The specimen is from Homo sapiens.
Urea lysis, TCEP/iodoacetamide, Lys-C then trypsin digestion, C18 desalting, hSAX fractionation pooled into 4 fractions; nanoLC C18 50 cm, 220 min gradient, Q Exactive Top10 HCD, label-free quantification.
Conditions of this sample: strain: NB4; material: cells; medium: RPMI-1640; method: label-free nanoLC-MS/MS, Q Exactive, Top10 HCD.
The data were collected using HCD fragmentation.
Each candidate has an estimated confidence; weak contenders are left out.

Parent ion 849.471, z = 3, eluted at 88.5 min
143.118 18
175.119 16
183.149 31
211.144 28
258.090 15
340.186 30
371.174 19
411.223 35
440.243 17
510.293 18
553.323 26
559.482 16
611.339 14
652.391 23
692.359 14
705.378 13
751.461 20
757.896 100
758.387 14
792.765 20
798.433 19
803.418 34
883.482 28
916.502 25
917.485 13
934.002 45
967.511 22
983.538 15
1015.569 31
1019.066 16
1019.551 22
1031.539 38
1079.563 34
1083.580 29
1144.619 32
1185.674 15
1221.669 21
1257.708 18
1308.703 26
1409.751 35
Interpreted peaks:
  440.243 y(4)
  553.323 y(5) +L
  652.391 y(6) +V
  751.461 y(7) +V
  1221.669 y(12)
  611.339 y(12)^2+
  1308.703 y(13) +S
  1409.751 y(14) +T
  705.378 y(14)^2+
  798.433 y(16)^2+ +SV
  883.482 y(18)^2+ +GL
  934.002 y(19)^2+ +T
  983.538 y(20)^2+ +V
  1019.066 y(21)^2+ +A
  1083.580 y(22)^2+ +E
  792.765 y(24)^3+ +PL
  510.293 b(5)
  143.118 a(2)
  340.186 int. PLE
  411.223 int. PLEA
Best hit: AVPLEAVTGLSVTSGGDQLVVLHARG (very high, 99%)
Mods: none
Molecular formula: C111H188N32O36
Calculated mass: 2545.3864 Da
Matched intensity: 46%
Bonds covered: 14 of 25
From protein: Unconventional myosin-Ig (MYO1G, B0I1T2)
Protein positions: 910-935
Organism: Homo sapiens
Order not fixed by the main ion series: A1-V2, P3-L4, G9-L10, S11-V12, G15-L19, H23-G26